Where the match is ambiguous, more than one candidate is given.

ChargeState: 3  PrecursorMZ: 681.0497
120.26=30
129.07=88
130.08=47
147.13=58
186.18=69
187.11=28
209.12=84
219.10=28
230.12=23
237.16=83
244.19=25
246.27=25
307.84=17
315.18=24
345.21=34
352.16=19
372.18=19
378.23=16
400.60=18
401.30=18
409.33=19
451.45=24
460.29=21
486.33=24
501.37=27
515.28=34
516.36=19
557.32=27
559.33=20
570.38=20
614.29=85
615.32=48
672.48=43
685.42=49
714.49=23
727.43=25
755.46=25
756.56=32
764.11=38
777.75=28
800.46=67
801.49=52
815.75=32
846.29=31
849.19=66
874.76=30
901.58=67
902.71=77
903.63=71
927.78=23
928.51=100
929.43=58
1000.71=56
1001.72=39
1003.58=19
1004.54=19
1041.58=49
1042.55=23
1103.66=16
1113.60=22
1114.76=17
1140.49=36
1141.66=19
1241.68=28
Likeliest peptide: HVDYVADQIVTKLVDVVK
Match confidence: 99%
Competing matches: nothing close
Chemical formula: C93H153N23O28; Calculated mass: 2040.1255 Da; Precursor error: +0.8 ppm; Explained intensity: 58%; Backbone bonds with an ion: 14 of 17; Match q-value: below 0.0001; Measured neutral mass: 2040.127 Da; Order taken from the database: H1-V2, A6-Q8
Explained peaks: y_1-H2O (129.07), y_1 (147.13), a_2 (209.12), b_2-H2O (219.10), b_2 (237.16), y_2 (246.27), b_5^2 (307.84), y_3 (345.21), b_3 (352.16), y_10^3 (372.18), y_4 (460.29), b_4 (515.28), y_10^2 (557.32), y_5 (559.33), b_5 (614.29), y_6 (672.48), b_12^2 or b_6 (685.42), y_13^2 (714.49), y_14^2 (764.11), b_7 or y_7 (800.46), b_15^2 (849.19), y_8 (901.58), b_8 (928.51), b_8 isotope (929.43), y_9 (1000.71), y_9 isotope (1001.72), b_9 (1041.58), b_9 isotope (1042.55), b_10 (1140.49), b_10 isotope (1141.66), b_11 (1241.68)

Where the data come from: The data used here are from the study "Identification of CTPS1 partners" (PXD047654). Sample: Homo sapiens. Experimental condition: strain: HEK293T; material: cells; extract: GFP-Trap immunoprecipitate, on-bead tryptic digest. The peptides result from digestion with trypsin. The mass spectrometer used was Orbitrap Fusion, with HCD as the fragmentation method. MS2 resolution: low (0.5 m/z tolerance).